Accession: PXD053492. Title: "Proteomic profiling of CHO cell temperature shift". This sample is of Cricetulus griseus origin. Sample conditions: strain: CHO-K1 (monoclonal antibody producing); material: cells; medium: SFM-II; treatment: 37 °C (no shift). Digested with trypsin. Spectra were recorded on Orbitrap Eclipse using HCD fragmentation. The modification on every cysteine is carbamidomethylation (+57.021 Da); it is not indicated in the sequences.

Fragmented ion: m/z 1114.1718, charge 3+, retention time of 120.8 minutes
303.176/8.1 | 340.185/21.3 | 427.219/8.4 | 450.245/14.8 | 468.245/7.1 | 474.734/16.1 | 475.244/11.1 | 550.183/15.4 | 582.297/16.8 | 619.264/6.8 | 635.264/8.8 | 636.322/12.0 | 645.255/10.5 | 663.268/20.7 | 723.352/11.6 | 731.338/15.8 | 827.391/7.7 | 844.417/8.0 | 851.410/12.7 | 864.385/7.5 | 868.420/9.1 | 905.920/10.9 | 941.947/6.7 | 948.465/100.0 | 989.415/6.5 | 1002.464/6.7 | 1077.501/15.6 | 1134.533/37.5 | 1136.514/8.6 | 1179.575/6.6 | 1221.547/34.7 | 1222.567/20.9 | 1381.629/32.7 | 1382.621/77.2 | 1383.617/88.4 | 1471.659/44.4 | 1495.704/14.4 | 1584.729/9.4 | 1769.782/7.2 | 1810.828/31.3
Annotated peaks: {"303.176": "y2", "450.245": "y3", "636.322": "y4", "723.352": "y5", "851.410": "y6", "948.465": "y7", "474.734": "y7^2", "1077.501": "y8", "1134.533": "y9", "1221.547": "y10", "1471.659": "y12", "1584.729": "y13", "1810.828": "y15", "905.920": "y15^2", "550.183": "b5", "663.268": "b6", "645.255": "b6-H2O", "635.264": "a6", "340.185": "internal LPE", "427.219": "internal PEIS", "468.245": "internal PEIQ"}
ID: DTMSDLPEIQNGASAPEISYSGEPQSWFQR, 0.99
Modified residues: none; Calculated mass: 3339.4990 Da; Precursor error: -1.6 ppm; Share of listed intensity explained: 56%; Bond coverage: 14 of 29